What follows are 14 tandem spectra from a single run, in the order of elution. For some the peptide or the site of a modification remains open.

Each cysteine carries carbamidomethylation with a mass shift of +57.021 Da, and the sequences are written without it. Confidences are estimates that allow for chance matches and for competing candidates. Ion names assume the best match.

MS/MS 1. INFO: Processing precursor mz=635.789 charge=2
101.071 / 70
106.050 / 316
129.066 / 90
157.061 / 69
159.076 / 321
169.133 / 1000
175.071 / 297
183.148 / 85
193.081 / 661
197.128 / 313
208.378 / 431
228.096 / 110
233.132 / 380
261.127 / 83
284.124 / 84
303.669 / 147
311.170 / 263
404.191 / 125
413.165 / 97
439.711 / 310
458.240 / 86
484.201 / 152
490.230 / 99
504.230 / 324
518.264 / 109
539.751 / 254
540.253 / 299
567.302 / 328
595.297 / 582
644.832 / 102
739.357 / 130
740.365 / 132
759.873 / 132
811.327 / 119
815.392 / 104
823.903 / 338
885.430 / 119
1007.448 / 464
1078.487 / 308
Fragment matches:
y1 +S: 106.050
y2 +S: 193.081
b2 +PV: 197.128
b3 +N: 311.170
b4 +F: 458.240
b5 +H: 595.297
b7²⁺ +PD: 404.191
b8²⁺ +A: 439.711
b9 +E: 1007.448
b9²⁺: 504.230
b10 +A: 1078.487
b10²⁺: 539.751
y2-H2O: 175.071
a2: 169.133
a5: 567.302
internal AS: 159.076
internal PDA: 284.124
internal PDAE: 413.165
internal PDAEA: 484.201
b10²⁺ isotope: 540.253
Match: PVNFHPDAEASS - 0.99

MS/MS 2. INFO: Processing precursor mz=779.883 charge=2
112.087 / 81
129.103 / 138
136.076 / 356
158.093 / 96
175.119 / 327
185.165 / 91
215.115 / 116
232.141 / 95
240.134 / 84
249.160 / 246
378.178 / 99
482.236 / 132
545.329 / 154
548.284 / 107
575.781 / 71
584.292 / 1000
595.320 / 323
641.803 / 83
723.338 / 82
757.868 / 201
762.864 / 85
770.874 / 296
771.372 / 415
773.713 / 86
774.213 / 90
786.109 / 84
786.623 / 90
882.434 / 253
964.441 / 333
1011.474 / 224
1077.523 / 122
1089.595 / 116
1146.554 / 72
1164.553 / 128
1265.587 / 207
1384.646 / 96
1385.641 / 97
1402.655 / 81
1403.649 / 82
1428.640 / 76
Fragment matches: no assignments
Match: none found

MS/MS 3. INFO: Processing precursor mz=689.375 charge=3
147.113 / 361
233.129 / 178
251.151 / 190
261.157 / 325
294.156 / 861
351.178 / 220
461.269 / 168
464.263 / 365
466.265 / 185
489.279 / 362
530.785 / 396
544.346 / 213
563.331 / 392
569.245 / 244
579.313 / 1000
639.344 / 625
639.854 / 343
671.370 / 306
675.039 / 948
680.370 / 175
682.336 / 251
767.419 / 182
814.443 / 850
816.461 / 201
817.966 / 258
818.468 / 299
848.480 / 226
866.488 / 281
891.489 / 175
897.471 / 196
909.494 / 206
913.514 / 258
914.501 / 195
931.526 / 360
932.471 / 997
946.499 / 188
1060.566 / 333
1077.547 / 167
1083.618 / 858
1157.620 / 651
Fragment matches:
y1 +K: 147.113
y2 +N: 261.157
y4 +TV: 461.269
y9: 931.526
y9²⁺: 466.265
y10 +E: 1060.566
y10²⁺: 530.785
y11 +P: 1157.620
y11²⁺: 579.313
y15²⁺: 817.966
b4: 569.245
b5 +I: 682.336
b7 +KV: 909.494
y9-H2O: 913.514
y9-NH3: 914.501
b7-H2O: 891.489
y15²⁺ isotope: 818.468
Match: [Carbamyl]-PYQHIKVPEGGDKITVNK - 0.60

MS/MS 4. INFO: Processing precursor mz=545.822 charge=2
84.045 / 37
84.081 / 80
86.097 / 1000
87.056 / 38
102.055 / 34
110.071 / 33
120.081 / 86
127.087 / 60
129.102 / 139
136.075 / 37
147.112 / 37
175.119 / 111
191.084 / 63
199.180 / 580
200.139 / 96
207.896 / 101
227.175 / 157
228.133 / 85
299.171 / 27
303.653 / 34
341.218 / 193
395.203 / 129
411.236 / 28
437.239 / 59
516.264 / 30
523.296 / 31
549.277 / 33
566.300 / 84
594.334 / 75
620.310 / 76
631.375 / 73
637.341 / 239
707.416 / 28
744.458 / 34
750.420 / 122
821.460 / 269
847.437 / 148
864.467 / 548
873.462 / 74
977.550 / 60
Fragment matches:
y1 +R: 175.119
y3 +GY: 395.203
y4 +K[Carbamyl]: 566.300
y5 +A: 637.341
y6 +L: 750.420
y7 +N: 864.467
y8 +I: 977.550
b2 +II: 227.175
b3 +N: 341.218
y4-NH3: 549.277
y5-NH3: 620.310
y7-NH3: 847.437
a2: 199.180
internal IN-CO: 200.139
internal IN: 228.133
internal NLA: 299.171
imm. L/I: 86.097
imm. N: 87.056
imm. Y: 136.075
Match: IINLAK[Carbamyl]GYR - 0.90

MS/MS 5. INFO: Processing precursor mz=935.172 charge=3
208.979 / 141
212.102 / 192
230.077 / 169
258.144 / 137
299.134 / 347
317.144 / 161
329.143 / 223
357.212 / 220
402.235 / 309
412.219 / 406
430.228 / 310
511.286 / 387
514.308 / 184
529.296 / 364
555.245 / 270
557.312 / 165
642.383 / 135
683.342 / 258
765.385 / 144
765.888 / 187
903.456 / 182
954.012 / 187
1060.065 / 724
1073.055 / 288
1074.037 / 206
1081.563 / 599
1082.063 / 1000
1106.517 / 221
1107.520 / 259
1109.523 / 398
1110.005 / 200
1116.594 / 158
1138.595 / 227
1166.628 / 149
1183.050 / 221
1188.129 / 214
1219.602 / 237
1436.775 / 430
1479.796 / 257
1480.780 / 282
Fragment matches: no assignments
Match: not identified

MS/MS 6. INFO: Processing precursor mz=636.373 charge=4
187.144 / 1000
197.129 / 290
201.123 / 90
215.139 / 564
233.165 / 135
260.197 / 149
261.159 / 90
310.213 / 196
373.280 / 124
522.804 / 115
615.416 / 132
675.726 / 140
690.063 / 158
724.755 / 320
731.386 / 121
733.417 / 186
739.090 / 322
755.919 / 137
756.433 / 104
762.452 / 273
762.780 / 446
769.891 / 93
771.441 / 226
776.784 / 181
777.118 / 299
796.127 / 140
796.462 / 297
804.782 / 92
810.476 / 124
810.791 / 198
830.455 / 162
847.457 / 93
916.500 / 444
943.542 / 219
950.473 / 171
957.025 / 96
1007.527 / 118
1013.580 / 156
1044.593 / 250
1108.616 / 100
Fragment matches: no assignments
Match: unidentified

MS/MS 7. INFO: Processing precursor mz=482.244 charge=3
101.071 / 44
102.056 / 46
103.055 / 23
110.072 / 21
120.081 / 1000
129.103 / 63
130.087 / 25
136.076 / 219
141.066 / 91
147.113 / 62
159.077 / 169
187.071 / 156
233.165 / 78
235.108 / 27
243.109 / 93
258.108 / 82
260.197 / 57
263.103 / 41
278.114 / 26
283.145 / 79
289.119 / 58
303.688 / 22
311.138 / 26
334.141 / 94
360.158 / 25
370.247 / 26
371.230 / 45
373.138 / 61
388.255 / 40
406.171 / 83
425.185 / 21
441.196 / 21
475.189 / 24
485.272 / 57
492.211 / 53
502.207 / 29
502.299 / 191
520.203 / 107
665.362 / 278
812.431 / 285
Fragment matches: no assignments
Match: no confident match

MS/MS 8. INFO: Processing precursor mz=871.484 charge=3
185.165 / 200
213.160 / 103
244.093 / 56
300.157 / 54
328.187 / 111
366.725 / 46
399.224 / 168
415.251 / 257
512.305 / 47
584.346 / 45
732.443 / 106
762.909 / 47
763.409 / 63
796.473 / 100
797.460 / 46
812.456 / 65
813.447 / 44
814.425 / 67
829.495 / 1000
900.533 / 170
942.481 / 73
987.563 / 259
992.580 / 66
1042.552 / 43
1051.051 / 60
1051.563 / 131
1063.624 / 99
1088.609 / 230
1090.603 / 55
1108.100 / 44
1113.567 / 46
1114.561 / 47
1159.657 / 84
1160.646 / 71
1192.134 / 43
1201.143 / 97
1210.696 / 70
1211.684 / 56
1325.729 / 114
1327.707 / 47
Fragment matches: no assignments
Match: no reliable match

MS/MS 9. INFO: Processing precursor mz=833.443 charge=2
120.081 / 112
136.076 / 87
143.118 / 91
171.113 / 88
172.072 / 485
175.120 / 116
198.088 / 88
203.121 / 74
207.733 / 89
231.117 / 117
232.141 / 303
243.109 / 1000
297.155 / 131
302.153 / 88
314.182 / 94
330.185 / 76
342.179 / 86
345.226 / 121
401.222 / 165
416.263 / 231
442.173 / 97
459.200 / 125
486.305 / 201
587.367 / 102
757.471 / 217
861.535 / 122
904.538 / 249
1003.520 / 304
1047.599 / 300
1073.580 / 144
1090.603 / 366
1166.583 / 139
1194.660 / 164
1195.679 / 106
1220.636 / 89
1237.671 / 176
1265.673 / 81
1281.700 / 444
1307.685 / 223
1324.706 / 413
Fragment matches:
y1 +R: 175.120
y2 +G: 232.141
y3 +I: 345.226
y4 +A: 416.263
y5 +K[Carbamyl]: 587.367
y7 +GL: 757.471
y8 +F: 904.538
y10 +GE: 1090.603
y11 +F: 1237.671
y12 +S: 1324.706
b2 +GN: 172.072
b3 +A: 243.109
b4 +V: 342.179
y10-NH3: 1073.580
y11-NH3: 1220.636
y12-NH3: 1307.685
a4: 314.182
internal AV-CO: 143.118
internal AV: 171.113
imm. F: 120.081
Match: GNAVSFGEFGLK[Carbamyl]AIGR - 0.90

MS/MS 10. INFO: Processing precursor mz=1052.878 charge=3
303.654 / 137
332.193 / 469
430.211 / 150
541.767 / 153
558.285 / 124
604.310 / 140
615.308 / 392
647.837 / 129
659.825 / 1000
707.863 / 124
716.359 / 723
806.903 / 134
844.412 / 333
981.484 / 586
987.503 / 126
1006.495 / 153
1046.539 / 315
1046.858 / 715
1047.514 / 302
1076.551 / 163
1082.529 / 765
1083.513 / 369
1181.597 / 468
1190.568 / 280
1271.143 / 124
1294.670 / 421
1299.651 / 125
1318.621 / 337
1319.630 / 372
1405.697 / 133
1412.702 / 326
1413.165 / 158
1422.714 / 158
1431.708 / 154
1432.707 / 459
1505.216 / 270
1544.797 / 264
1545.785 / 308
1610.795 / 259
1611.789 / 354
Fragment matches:
y3 +GQK: 332.193
y5 +PE: 558.285
y6 +G: 615.308
y7 +T: 716.359
y8 +Q: 844.412
y9 +H: 981.484
y10 +T: 1082.529
y10²⁺: 541.767
y11 +V: 1181.597
y12 +L: 1294.670
y12²⁺: 647.837
y13 +Q: 1422.714
y15 +GM: 1610.795
y23²⁺: 1299.651
b9: 1076.551
b10 +N: 1190.568
b11 +Q: 1318.621
b11²⁺: 659.825
b12 +I: 1431.708
b13 +L: 1544.797
b17²⁺: 987.503
y13-NH3: 1405.697
b12-NH3²⁺: 707.863
precursor-NH3³⁺: 1046.539
internal LGMQ: 430.211
b11 isotope: 1319.630
b12 isotope: 1432.707
y15 isotope: 1611.789
Match: SIEQVREYANQILGMQLVTHQTGPEGQK as its M+2 isotope - 0.98

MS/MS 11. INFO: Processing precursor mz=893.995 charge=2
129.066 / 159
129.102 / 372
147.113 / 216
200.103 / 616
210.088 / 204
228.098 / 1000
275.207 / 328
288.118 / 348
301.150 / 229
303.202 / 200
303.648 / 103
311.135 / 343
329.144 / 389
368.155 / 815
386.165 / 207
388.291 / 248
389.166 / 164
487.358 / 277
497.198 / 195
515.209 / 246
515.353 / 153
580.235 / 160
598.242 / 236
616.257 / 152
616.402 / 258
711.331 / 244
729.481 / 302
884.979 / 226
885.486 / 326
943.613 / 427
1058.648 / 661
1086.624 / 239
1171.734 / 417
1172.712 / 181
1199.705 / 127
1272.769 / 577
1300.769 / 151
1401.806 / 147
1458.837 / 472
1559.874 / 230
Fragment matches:
y1 +K: 147.113
y2 +K: 275.207
y3 +I: 388.291
y4 +V: 487.358
y5 +E: 616.402
y6 +L: 729.481
y8 +TL: 943.613
y9 +D: 1058.648
y10 +L: 1171.734
y11 +T: 1272.769
y12 +E: 1401.806
y13 +G: 1458.837
y14 +T: 1559.874
b2 +[Formyl]-AQ: 228.098
b3 +T: 329.144
b4 +G: 386.165
b5 +E: 515.209
b6 +T: 616.257
y1-H2O: 129.102
b2-H2O: 210.088
b3-H2O: 311.135
b4-H2O: 368.155
b5-H2O: 497.198
b6-H2O: 598.242
b7-H2O: 711.331
a2: 200.103
a3: 301.150
precursor-H2O²⁺: 884.979
precursor-NH3²⁺: 885.486
internal TGE: 288.118
internal TGET: 389.166
Match: [Formyl]-AQTGETLDTLLEVIKK - 0.85

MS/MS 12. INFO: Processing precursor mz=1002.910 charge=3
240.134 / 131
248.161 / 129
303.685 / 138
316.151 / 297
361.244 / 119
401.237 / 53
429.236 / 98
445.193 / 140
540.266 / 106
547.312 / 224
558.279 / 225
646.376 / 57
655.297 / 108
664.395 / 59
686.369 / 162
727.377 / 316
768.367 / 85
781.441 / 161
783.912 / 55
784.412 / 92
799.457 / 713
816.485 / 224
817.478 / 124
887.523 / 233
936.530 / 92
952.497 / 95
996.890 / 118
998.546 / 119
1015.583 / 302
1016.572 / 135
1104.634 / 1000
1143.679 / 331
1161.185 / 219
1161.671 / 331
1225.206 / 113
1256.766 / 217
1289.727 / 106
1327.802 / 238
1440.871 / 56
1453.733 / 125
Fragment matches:
y2 +TK: 248.161
y3 +L: 361.244
y5 +GE: 547.312
y6 +V: 646.376
y8 +GL: 816.485
y9 +A: 887.523
y10 +Q: 1015.583
y11 +K: 1143.679
y12 +L: 1256.766
y13 +A: 1327.802
y13²⁺: 664.395
y14 +L: 1440.871
b13: 1453.733
b13²⁺: 727.377
b14²⁺ +L: 783.912
y8-NH3: 799.457
y10-NH3: 998.546
precursor-H2O³⁺: 996.890
b14²⁺ isotope: 784.412
Match: LGDLEKLP[Oxidation]VDEIDLLALKQAGLVGELTK - 0.30

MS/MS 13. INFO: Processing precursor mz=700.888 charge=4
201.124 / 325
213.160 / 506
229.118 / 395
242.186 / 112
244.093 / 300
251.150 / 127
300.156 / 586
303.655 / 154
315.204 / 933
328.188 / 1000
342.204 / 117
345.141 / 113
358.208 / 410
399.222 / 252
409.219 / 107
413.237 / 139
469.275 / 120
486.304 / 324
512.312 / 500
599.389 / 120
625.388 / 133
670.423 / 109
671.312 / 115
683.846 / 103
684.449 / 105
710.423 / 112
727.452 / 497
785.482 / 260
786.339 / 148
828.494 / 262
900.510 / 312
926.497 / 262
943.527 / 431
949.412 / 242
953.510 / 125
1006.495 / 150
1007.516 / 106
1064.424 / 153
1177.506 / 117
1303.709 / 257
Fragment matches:
y3 +PAK: 315.204
y4 +K[Carbamyl]: 486.304
y5 +L: 599.389
y8 +AGT: 828.494
y9 +D: 943.527
b2 +VL: 213.160
b3 +D: 328.188
b5 +LA: 512.312
b6 +I: 625.388
b12: 1303.709
y2-NH3: 201.124
y4-NH3: 469.275
y6-NH3²⁺: 342.204
y9-NH3: 926.497
internal LD: 229.118
internal DQ: 244.093
internal HL: 251.150
internal DLA: 300.156
internal DAGT: 345.141
internal LDLA: 413.237
Match: VLDLAIQEAVNHLVDQVDAGTLK[Carbamyl]PAK - 0.40

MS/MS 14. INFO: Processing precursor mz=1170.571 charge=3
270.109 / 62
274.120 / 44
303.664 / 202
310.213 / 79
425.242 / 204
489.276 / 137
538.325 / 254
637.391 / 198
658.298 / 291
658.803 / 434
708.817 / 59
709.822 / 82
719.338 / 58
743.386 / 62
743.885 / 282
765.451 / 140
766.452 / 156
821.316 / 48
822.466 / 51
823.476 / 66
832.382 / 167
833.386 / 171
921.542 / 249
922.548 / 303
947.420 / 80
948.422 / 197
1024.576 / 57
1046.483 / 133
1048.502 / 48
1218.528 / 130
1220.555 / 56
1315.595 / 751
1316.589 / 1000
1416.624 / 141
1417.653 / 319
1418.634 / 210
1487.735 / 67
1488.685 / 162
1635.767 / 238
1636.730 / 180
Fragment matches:
y4: 489.276
y7 +NND: 832.382
y8 +D: 947.420
y9 +V: 1046.483
y11 +GD: 1218.528
y12 +P: 1315.595
y12²⁺: 658.298
y13 +T: 1416.624
y13²⁺: 708.817
b3 +PIV: 310.213
b4 +D: 425.242
b5 +L: 538.325
b6 +V: 637.391
b7 +Q: 765.451
b8 +G: 822.466
b9 +V: 921.542
internal PGD: 270.109
y12²⁺ isotope: 658.803
y7 isotope: 833.386
y12 isotope: 1316.589
Match: PIVDLVQGVTADNYFGSVFATPGDVDNNDNSLR - 0.90

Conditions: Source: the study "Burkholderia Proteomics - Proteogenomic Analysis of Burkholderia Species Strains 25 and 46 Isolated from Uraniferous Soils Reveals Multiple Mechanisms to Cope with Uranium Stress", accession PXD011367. Sampled organism(s): Burkholderia sp. H5.7(2011). Recorded for this sample: strain: SRS-46; genome: SAMN08567954; material: cells; treatment: untreated (no uranium); dose: 0 µM uranium; time: 1 day; medium: 4 M medium with 0.04% yeast extract. Digest: trypsin. Instrument used: Q Exactive.